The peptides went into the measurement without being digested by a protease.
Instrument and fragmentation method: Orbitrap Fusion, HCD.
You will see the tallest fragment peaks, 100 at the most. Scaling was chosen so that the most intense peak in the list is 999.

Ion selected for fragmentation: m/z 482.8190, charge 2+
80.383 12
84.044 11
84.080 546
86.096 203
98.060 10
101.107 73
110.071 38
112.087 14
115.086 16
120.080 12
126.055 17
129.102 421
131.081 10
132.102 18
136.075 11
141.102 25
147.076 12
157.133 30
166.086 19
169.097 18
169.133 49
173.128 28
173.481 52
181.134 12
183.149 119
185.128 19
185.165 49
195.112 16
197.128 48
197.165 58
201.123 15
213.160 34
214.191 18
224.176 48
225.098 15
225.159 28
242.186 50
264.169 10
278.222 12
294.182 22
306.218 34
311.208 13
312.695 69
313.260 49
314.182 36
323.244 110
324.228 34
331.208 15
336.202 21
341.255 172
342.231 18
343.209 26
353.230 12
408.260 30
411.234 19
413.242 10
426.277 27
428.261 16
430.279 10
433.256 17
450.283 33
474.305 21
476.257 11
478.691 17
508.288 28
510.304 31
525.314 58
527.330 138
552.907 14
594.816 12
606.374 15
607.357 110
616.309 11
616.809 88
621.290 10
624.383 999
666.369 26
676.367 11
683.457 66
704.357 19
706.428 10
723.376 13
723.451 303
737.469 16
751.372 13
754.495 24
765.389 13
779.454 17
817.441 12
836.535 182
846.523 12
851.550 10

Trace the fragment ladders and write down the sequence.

The uncharged mass of the precursor at m/z 482.8190 (2+) is 963.623 Da.

y series, C-terminal residue first, counted from water plus a proton (19.018):
y ion 331.208: +312.190 = tentatively R + R
y ion 430.279: +99.071 = V
y ion 527.330: +97.051 = P
y ion 624.383: +97.053 = P
y ion 723.451: +99.068 = V
y ion 836.535: +113.084 = L/I
Last y ion to whole peptide (MH+): 128.10 = K

b ladder from the N-terminus, baseline proton = 1.007:
b2 242.186: +241.179 = perhaps K + L/I (order unknown)
b3 341.255: +99.069 = V

Sequence with mass gaps: KLVPPV{312.190}. Read L as L or I.

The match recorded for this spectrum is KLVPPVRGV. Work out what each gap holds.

RGV accounts for the 312.190 gap (calc. 312.191).
The peptide's calculated mass is 963.623 Da.

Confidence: near certain, 99%
Peaks accounted for:
ion	m/z
y6	624.383
immonium K-NH3	84.080
y7	723.451
immonium L/I	86.096
y8	836.535
b3	341.255
y5	527.330
y6-NH3	607.357
b3-H2O	323.244
a1	101.107
y6²⁺	312.695
b2	242.186
int. VP-CO	169.133
a3	313.260
int. LV-CO	185.165
int. VP	197.128
b2-H2O	224.176
y3-NH3	314.182
b3-NH3	324.228
int. LV	213.160
int. PPVR	450.283
y5-NH3	510.304
b2-NH3	225.159
int. VPP	294.182
prec-NH3²⁺	474.305
a2	214.191
int. PP	195.112
y3	331.208
immonium R-NH3	112.087
int. PVR	353.230
y4	430.279
y7-NH3	706.428
y5²⁺	264.169